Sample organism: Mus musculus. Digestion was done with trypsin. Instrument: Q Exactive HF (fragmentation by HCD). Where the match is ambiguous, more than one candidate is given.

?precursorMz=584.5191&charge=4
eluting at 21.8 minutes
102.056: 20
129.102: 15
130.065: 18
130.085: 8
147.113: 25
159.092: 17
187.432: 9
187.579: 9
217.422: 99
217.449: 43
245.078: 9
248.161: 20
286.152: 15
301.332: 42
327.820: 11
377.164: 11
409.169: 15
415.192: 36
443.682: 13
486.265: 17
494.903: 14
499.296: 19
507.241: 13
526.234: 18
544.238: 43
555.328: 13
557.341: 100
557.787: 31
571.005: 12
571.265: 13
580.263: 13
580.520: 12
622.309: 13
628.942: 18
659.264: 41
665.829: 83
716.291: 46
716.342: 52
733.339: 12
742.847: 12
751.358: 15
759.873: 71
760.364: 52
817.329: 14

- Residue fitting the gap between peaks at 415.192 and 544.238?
  Peak-to-peak difference 129.046; matches glutamate (E), residue mass 129.043.

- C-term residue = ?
  K = lysine.

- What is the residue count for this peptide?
  A total of 20 residues.

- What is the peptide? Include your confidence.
  REEEN[Deamidated]GTSTSEHVRNSSWTK
Probability correct: 99%

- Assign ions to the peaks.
  102.056 immonium E | 129.102 y(1)-18 | 130.085 y(1)-17 | 147.113 y(1) | 159.092 immonium W | 245.078 internal EN[Deamidated] | 248.161 y(2) | 286.152 b(2) | 377.164 internal TSTS | 409.169 b(7)(2+) | 415.192 b(3) | 443.682 b(8)-18(2+) | 526.234 b(4)-18 | 544.238 b(4) | 557.787 y(9)(2+) | 580.263 precursor-17(4+) | 622.309 y(10)(2+) | 659.264 b(5) | 665.829 y(11)(2+) | 716.291 b(6) | 716.342 y(12)(2+) | 751.358 y(13)-17(2+) | 759.873 y(13)(2+) | 817.329 b(7)